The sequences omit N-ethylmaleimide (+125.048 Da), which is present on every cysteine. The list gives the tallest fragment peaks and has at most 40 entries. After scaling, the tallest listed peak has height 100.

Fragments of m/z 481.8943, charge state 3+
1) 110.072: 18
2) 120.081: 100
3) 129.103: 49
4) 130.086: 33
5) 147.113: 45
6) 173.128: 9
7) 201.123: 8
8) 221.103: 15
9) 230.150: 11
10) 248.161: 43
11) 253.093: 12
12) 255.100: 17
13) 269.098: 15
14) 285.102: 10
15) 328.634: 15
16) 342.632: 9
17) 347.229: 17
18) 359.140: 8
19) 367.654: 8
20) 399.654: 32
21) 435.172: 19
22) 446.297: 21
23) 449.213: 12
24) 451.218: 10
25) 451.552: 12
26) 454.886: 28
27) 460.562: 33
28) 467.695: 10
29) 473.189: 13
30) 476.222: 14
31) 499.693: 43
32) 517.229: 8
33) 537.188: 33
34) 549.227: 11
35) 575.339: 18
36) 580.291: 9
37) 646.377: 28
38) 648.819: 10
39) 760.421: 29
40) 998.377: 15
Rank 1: M[Oxidation]HDHFNAEVVTK
Probability: 0.99
Also possible: none in contention
PTMs: oxidation on M1
Calculated mass: 1442.6612 Da
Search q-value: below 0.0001
Neutral mass: 1442.661 Da
Order not shown by the fragments: D3-H4
Annotated peaks:
- 147.113: y1+
- 248.161: y2+
- 347.229: y3+
- 446.297: y4+
- 575.339: y5+
- 646.377: y6+
- 760.421: y7+
- 580.291: y10++
- 648.819: y11++
- 285.102: b2+
- 537.188: b4+
- 269.098: b4++
- 342.632: b5++
- 399.654: b6++
- 435.172: b7++
- 998.377: b8+
- 499.693: b8++
- 549.227: b9++
- 129.103: y1-H2O+
- 130.086: y1-NH3+
- 230.150: y2-H2O+
- 221.103: b2-CH4SO+
- 473.189: b4-CH4SO+
- 460.562: precursor-CH4SO+++
- 476.222: precursor-NH3+++
- 173.128: int VT-CO
- 201.123: int VT
- 253.093: int HD
- 110.072: Imm-H
- 120.081: Imm-F

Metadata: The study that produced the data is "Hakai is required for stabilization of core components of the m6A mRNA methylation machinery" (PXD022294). Sample origin: Drosophila melanogaster. Sample conditions: strain: S2R+; material: cells; genotype: control knockdown (lacZ dsRNA). The peptides come from proteins digested with trypsin. MS instrument: Q Exactive Plus | fragmentation: HCD.